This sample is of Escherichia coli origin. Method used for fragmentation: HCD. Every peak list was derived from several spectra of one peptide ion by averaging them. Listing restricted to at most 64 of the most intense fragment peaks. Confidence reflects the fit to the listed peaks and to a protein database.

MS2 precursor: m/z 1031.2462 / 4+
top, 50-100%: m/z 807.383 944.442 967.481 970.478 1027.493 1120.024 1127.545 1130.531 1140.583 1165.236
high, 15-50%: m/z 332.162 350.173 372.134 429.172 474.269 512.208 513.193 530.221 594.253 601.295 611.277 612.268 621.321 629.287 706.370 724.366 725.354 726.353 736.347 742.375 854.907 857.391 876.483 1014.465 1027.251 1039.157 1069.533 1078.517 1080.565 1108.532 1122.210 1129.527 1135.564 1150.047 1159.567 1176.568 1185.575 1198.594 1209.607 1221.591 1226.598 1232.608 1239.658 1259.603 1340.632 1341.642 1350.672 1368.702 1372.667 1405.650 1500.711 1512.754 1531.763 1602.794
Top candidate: AN(deam)GANTVIGPLNWDEKGDLKGFDFGVFQWHADGSSTAAK
Estimated probability: 80%
Not ruled out: ANGAN(deam)TVIGPLNWDEKGDLKGFDFGVFQWHADGSSTAAK 10%
The fragments leave the site open.
From protein: Leucine-specific-binding protein (livK, P04816) | Residues: 331-369 | Protein's organism: Escherichia coli
What each peak is, taking the likeliest candidate:
ion	m/z
y7	621.32
y8	736.35
y9	807.38
y10	944.44
y11	1130.53
y13	1405.65
y16^2	854.91
y19^2	1014.47
y20^2	1078.52
y30^3	1108.53
y31^3	1127.55
y32^3	1165.24
y36^4	970.48
b5	429.17
b6	530.22
b7	629.29
b8	742.38
y25-H2O^2	1340.63
b6-H2O	512.21
b6-NH3	513.19
b7-H2O	611.28
b7-NH3	612.27
b8-H2O	724.37
b8-NH3	725.35
b23-H2O^2	1198.59
a7	601.30